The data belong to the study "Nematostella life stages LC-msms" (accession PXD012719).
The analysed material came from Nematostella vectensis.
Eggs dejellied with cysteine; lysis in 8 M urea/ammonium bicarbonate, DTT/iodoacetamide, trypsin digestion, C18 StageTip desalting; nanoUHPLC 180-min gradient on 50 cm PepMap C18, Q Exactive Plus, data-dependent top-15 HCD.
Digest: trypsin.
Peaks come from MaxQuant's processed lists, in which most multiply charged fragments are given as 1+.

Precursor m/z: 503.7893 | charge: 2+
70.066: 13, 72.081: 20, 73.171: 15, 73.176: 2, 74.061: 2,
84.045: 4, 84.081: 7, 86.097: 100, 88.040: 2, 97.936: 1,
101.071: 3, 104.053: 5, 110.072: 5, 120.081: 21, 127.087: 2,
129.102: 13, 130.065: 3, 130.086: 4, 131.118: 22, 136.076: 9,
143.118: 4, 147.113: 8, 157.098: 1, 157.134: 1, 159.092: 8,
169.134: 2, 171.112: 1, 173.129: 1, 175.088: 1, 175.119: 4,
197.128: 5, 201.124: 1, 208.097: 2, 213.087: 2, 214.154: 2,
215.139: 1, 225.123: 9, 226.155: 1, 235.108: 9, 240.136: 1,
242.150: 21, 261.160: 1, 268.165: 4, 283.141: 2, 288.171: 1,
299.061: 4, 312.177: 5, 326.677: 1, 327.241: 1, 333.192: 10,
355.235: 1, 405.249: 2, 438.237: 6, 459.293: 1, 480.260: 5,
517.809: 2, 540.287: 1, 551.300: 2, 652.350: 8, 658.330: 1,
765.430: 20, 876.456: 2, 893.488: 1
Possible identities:
- LQLTAFWK (0.99)
Modified residues: none; Monoisotopic mass: 1005.5648 Da; Explained intensity: 62%; Bonds covered: 7 of 7; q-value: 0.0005; Protein match: Uncharacterized protein (NEMVEDRAFT_v1g209432, A7SAW3); Residues: 75-82
Labelled peaks: y1 = 147.113, y2 = 333.192, y3 = 480.260, y4 = 551.300, y5 = 652.350, y5^2 = 326.677, y6 = 765.430, y7 = 893.488, b2 = 242.150, b3 = 355.235, y1-18 = 129.102, y1-17 = 130.086, y7-17 = 876.456, b2-17 = 225.123, a2 = 214.154, a3 = 327.241, int LT-18 = 197.128, int LT = 215.139, imm T = 74.061, imm Q-17 = 84.045, imm K-17 = 84.081, imm L/I = 86.097, imm Q = 101.071, imm F = 120.081, imm W = 159.092